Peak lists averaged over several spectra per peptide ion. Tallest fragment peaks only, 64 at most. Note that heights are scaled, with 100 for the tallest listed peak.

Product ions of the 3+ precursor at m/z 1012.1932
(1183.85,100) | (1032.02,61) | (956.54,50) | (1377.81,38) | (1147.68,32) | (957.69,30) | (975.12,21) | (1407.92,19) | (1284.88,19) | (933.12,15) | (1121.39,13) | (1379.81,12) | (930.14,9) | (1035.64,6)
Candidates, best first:
- [iTRAQ8plex]-C[Carbamidomethyl]DGVIGQLTEDWGETLFSALSK[iTRAQ8plex] 0.60
Annotation: y6 (956.54); b8 (1147.68); b10 (1377.81); b14++ (933.12); b19-H2O++ (1183.85); y6 M+1 (957.69)

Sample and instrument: The sample was prepared from Arabidopsis thaliana. Fragmented using CID. Fragment m/z values are accurate only to about 0.5.